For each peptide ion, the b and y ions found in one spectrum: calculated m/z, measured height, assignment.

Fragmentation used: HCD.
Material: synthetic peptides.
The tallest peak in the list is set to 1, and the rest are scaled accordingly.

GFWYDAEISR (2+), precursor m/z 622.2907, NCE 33
<pre>
175.119,0.104 y1
205.097,0.064 b2
262.151,0.073 y2
375.235,0.137 y3
391.176,0.075 b3
504.278,0.102 y4
520.246,0.006 y8^2
554.240,0.004 b4
575.315,0.499 y5
690.342,0.783 y6
853.405,1.000 y7
1039.484,0.347 y8
</pre>

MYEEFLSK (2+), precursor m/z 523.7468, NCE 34
<pre>
147.113,1.000 y1
234.145,0.454 y2
295.111,0.107 b2
347.229,0.279 y3
494.297,0.198 y4
623.340,0.102 y5
752.383,0.340 y6
915.446,0.211 y7
</pre>

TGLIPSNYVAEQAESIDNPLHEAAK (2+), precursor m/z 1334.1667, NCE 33
<pre>
147.113,0.035 y1
159.076,0.115 b2
272.160,1.000 b3
289.187,0.073 y3
385.245,0.087 b4
418.230,0.123 y4
555.289,0.270 y5
765.425,0.354 y7
846.436,0.052 b8
879.468,0.292 y8
911.453,0.032 y17^2
945.504,0.049 b9
992.984,0.036 y18^2
994.495,0.130 y9
1107.579,0.079 y10
1142.048,0.234 y21^2
1194.611,0.208 y11
1323.654,0.151 y12
1394.691,0.213 y13
1522.750,0.134 y14
1651.792,0.145 y15
1722.829,0.335 y16
1821.898,0.109 y17
</pre>

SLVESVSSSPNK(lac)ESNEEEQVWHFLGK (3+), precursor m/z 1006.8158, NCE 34
<pre>
147.113,0.075 y1
159.113,0.058 y3^2
201.123,1.000 b2
204.134,0.180 y2
300.192,0.330 b3
317.218,0.187 y3
429.234,0.096 b4
464.287,0.325 y4
516.266,0.043 b5
601.346,0.344 y5
787.425,0.300 y6
886.493,0.113 y7
966.460,0.039 y15^2
1014.552,0.072 y8
1023.482,0.043 y16^2
1072.008,0.208 y17^2
1115.524,0.064 y18^2
1116.511,0.056 b20^2
1143.595,0.097 y9
1202.556,0.063 y20^2
1272.637,0.117 y10
1401.680,0.076 y11
1515.723,0.048 y12
1602.755,0.196 y13
1731.797,0.087 y14
1931.913,0.027 y15
</pre>

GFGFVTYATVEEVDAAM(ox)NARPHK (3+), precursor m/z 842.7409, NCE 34
<pre>
147.113,0.419 y1
205.097,0.864 b2
262.119,1.000 b3
381.224,0.328 y3
409.187,0.204 b4
435.224,0.093 y7^2
537.326,0.184 y4
869.441,0.131 y7
877.928,0.330 y16^2
940.478,0.145 y8
959.460,0.136 y17^2
1009.984,0.383 y18^2
1011.515,0.409 y9
1059.518,0.225 y19^2
1126.542,0.410 y10
1190.555,0.244 b22^2
1225.611,0.247 y11
1354.653,0.137 y12
1483.696,0.473 y13
</pre>

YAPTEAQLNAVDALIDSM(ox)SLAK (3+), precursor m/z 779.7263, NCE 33
<pre>
147.113,0.153 y1
218.150,0.156 y2
235.108,0.264 b2
331.234,0.046 y3
332.160,0.016 b3
418.266,0.144 y4
433.208,0.023 b4
440.726,0.063 y8^2
497.268,0.017 y9^2
562.251,0.119 b5
565.301,0.074 y5
633.288,0.096 b6
652.333,0.355 y6
761.346,0.214 b7
767.360,1.000 y7
874.430,0.174 b8
880.444,0.984 y8
988.473,0.104 b9
993.529,0.310 y9
1059.510,0.302 b10
1064.566,0.161 y10
1179.593,0.406 y11
1273.606,0.091 b12
1278.661,0.100 y12
1344.643,0.106 b13
1349.698,0.040 y13
1457.727,0.029 b14
1463.741,0.042 y14
</pre>

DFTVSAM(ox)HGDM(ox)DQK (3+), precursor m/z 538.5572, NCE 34
<pre>
147.113,0.468 y1
263.103,0.882 b2
275.171,0.825 y2
364.150,0.301 b3
390.198,0.097 y3
423.674,0.272 y7^2
497.192,0.254 y8^2
532.710,0.182 y9^2
537.234,0.232 y4
539.219,0.062 b10^2
576.226,1.000 y10^2
625.761,0.438 y11^2
652.261,0.074 y5
676.284,0.447 y12^2
709.282,0.629 y6
846.341,0.578 y7
993.376,0.140 y8
1064.414,0.072 y9
1151.446,0.209 y10
</pre>

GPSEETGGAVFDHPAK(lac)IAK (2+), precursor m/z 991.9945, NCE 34
<pre>
147.113,0.097 y1
155.081,0.258 b2
218.150,0.158 y2
242.114,0.308 b3
331.234,0.213 y3
371.156,0.110 b4
531.350,0.138 y4
602.387,0.146 y5
699.440,1.000 y6
836.499,0.333 y7
951.526,0.167 y8
1098.594,0.309 y9
1197.663,0.246 y10
1284.549,0.148 b13
1382.743,0.376 y13
1483.790,0.335 y14
</pre>

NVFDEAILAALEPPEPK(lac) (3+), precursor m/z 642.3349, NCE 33
<pre>
110.071,0.201 y1^2
214.119,0.226 b2
320.171,0.105 y5^2
542.282,0.163 y4
605.257,0.039 b5
639.335,1.000 y5
676.294,0.189 b6
768.377,0.162 y6
789.378,0.173 b7
881.461,0.162 y7
902.462,0.042 b8
952.499,0.190 y8
973.499,0.059 b9
1023.536,0.214 y9
1136.620,0.079 y10
</pre>

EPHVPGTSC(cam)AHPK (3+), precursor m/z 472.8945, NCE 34
<pre>
147.113,0.181 y1
227.103,0.022 b2
244.166,1.000 y2
306.650,0.093 y5^2
350.166,0.101 y6^2
364.162,0.147 b3
381.224,0.161 y3
452.262,0.302 y4
463.230,0.168 b4
477.727,0.105 y9^2
612.292,0.441 y5
617.304,0.043 b6
699.324,0.517 y6
800.372,0.107 y7
857.393,0.114 y8
954.446,0.104 y9
</pre>